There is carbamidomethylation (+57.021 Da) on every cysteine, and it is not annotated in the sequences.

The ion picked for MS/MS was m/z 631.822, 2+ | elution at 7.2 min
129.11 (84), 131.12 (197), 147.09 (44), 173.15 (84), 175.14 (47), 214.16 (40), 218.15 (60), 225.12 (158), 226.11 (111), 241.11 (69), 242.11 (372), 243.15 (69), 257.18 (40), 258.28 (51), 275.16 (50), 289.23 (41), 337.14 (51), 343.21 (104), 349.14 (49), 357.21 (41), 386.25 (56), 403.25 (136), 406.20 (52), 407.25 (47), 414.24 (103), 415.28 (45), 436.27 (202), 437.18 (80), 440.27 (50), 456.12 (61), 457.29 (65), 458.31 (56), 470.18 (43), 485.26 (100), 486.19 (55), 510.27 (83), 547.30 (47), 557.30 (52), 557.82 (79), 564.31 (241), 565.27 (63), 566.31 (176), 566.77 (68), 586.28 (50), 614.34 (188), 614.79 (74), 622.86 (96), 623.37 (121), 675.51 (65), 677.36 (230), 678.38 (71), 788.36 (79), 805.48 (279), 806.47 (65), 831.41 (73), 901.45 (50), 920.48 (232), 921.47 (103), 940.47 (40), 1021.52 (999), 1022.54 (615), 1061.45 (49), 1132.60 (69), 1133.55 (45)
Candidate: LQTDQLQSSSR
Match probability: 99%
Also possible: none
Modifications: none; Molecular formula: C50H87N17O21; Monoisotopic mass: 1261.6262 Da; Matched intensity: 64%; Bonds covered: 8 of 10; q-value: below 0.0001; Taxon: Nitrosopumilus maritimus; Measured neutral mass: 1261.629 Da
Peak annotations: 175.14 y1+; 349.14 y3+; 436.27 y4+; 564.31 y5+; 677.36 y6+; 805.48 y7+; 403.25 y7++; 920.48 y8+; 1021.52 y9+; 242.11 b2+; 343.21 b3+; 586.28 b5+; 547.30 y5-NH3+; 788.36 y7-NH3+; 1132.60 y10-NH3+; 566.31 y10-H2O++; 225.12 b2-NH3+; 440.27 b4-H2O+; 214.16 a2+; 622.86 precursor-H2O++; 437.18 y4+ M+1; 565.27 y5+ M+1; 678.38 y6+ M+1; 806.47 y7+ M+1; 921.47 y8+ M+1; 1022.54 y9+ M+1; 1133.55 y10-NH3+ M+1

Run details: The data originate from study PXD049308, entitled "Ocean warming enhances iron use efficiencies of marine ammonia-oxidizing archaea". Organism: Nitrosopumilus maritimus SCM1. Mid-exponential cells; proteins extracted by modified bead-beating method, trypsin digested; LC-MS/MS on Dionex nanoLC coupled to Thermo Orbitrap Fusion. Sample details: strain: SCM1; material: whole cells; medium: trace metal clean medium with 1 mM ammonia. The sample was digested using trypsin. Measured on Orbitrap Fusion. Fragment tolerance: 0.5 m/z.